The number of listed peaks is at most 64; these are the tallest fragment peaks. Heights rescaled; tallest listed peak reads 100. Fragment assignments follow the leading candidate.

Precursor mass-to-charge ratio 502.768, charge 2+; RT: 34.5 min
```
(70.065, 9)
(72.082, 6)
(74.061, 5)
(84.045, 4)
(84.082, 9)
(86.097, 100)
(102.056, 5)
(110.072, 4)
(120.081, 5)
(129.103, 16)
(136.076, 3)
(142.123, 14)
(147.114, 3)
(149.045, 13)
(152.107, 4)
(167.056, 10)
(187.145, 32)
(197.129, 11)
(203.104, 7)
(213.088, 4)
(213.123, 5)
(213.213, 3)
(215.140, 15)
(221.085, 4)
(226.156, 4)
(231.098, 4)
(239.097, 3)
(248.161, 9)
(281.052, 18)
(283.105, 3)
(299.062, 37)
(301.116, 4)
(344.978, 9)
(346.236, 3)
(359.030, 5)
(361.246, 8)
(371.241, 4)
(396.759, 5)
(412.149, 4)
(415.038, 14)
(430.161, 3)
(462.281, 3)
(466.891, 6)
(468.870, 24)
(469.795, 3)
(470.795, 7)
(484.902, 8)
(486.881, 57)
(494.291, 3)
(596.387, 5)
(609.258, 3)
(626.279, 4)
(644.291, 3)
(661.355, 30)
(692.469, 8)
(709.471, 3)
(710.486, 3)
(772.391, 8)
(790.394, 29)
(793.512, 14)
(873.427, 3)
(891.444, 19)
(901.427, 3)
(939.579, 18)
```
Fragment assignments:
- y1, 147.114
- y2, 248.161
- y3, 361.246
- y6, 661.355
- y7, 790.394
- y8, 891.444
- b2, 215.140
- b6, 644.291
- y1-H2O, 129.103
- y7-H2O, 772.391
- y8-H2O, 873.427
- b2-H2O, 197.129
- b6-H2O, 626.279
- a2, 187.145
- internal-EGN-H2O, 283.105
- internal-EGN, 301.116
- internal-EGNE, 430.161
- imm(T), 74.061
- imm(E-H2O), 84.045
- imm(K-NH3), 84.082
- imm(L/I), 86.097
- imm(E), 102.056
Sequence: ITEGNELTK - 99%
Mods: none; Molecular formula: C42H73N11O17; Matched intensity: 47%; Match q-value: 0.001; Organism: Homo sapiens; Order not fixed by the main ion series: G4-E6

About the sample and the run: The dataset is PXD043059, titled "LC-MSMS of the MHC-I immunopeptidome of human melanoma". Sample from Homo sapiens. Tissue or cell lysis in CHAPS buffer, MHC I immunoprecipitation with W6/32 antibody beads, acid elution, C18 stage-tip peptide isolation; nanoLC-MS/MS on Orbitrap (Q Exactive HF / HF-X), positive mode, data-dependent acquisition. Recorded for this sample: extract: MHC class I immunoprecipitated peptides. The workflow contained no protease digestion step.